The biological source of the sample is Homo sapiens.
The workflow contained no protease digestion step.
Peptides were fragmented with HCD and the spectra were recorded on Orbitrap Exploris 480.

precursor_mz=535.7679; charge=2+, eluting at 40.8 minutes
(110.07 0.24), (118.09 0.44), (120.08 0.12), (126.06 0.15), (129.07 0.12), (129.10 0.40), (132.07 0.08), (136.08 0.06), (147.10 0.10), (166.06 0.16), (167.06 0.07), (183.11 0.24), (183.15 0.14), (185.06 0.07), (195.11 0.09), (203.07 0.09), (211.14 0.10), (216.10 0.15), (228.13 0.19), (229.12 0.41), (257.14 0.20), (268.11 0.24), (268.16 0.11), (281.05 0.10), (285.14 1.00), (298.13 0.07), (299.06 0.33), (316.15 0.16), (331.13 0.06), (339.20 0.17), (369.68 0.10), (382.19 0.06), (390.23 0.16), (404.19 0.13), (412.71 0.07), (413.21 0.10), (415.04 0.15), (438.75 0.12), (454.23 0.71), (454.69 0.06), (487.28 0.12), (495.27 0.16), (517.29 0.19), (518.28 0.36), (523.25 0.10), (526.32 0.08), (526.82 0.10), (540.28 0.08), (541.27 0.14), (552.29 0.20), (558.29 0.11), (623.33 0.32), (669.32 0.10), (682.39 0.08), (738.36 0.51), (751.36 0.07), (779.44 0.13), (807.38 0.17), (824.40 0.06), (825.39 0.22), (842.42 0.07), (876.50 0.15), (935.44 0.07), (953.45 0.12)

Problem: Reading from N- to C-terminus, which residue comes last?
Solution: V, valine.

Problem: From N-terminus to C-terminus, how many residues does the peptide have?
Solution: 10 amino acid residues.

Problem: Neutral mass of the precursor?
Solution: 1069.521 Da; that is (m/z − 1.00728) times 2.

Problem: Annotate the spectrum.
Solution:
118.09,y1+ +V
285.14,b2+ +FH
382.19,b3+ +P
495.27,b4+ +L
552.29,b5+ +G
623.33,b6+ +A
738.36,b7+ +D
369.68,b7++
825.39,b8+ +S
953.45,b9+ +Q
228.13,y2-H2O+
229.12,y2-NH3+
316.15,y3-NH3+
807.38,b8-H2O+
404.19,b8-H2O++
935.44,b9-H2O+
257.14,a2+
129.07,int(GA)
183.15,int(PL-CO)
185.06,int(DS-H2O)
203.07,int(DS)
211.14,int(PL)
216.10,int(SQ)
268.16,int(PLG)
331.13,int(DSQ)
339.20,int(PLGA)
454.23,int(PLGAD)
110.07,immonium H
120.08,immonium F

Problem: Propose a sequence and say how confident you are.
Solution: FHPLGADSQV (0.99)

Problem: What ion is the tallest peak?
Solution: m/z 285.14, ion b2+, the first 2 residues (FH), charge 1+.

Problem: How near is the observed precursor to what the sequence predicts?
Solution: Error +1.9 ppm vs. calculated m/z 535.7669.